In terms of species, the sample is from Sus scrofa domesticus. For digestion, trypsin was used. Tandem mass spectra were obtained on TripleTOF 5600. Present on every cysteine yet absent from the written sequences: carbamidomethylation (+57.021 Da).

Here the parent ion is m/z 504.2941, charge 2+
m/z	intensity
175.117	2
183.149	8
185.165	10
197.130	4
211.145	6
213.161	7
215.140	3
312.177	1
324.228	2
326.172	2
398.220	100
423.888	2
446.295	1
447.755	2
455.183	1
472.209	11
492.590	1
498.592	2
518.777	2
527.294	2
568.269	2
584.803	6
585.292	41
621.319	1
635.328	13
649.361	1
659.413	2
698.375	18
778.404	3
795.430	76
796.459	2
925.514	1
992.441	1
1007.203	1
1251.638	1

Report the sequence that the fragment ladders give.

The precursor, m/z 504.2941 with charge state 2+, has neutral mass 1006.574 Da.

The y series is read from the C-terminus and starts from water plus a proton (19.018):
y1 175.117: +156.099 = R
y2 312.177: +137.060 = H
y3 472.209: +160.032 = C(+57.02)
y4 585.292: +113.083 = L/I
y5 698.375: +113.083 = L/I
y6 795.430: +97.055 = P
Final y -> MH+: 212.15 = a mass that would fit L/I + V

What the steps support is [212.15 Da]PLLCHR; they leave the rest open. L is written for L/I.

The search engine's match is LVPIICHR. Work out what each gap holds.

- LV: calculated 212.152, observed 212.15
The peptide's calculated mass is 1006.575 Da.

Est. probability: 0.99
Explained peaks:
398.220,y6++
795.430,y6
585.292,y4
698.375,y5
472.209,y3
185.165,a2
183.149,PI-CO internal
213.161,b2
211.145,PI internal
197.130,VP internal
778.404,y6-NH3
568.269,y4-NH3
324.228,PII internal
447.755,y7++
175.117,y1
621.319,PIICH internal
312.177,y2
455.183,y3-NH3